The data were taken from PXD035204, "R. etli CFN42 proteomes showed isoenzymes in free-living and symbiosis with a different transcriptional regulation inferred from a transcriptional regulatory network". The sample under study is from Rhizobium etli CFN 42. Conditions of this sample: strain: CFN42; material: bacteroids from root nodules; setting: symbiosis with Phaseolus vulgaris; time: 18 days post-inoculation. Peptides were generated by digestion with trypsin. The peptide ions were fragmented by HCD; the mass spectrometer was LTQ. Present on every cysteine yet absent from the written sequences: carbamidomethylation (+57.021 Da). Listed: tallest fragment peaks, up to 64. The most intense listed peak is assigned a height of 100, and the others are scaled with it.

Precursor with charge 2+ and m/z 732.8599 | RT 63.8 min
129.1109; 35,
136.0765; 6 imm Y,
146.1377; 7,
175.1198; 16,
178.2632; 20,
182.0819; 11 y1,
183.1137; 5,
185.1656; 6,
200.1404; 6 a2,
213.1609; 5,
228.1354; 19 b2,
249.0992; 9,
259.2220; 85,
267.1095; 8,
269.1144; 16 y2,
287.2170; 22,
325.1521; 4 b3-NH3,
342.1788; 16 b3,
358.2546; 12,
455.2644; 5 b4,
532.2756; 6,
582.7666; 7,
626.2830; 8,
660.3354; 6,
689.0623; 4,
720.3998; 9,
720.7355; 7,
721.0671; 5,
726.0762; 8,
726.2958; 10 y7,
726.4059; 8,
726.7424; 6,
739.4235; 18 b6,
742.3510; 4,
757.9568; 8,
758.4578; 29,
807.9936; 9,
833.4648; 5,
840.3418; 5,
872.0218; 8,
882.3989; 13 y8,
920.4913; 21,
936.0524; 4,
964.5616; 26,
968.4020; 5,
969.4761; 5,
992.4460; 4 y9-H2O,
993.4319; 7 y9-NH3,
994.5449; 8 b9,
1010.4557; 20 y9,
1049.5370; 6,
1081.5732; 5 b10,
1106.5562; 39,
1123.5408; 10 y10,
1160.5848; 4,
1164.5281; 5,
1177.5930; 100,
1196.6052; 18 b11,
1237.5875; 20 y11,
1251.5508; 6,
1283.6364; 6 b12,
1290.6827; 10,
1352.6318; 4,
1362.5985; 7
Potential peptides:
#1 LNNLQRPSASDSY [99%]
PTMs: none | Molecular formula: C61H97N19O23 | Calculated monoisotopic mass: 1463.7005 Da | Mass error: +3.3 ppm | Cleavages seen: 9 of 12 | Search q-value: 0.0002 | Precursor neutral mass: 1463.705 Da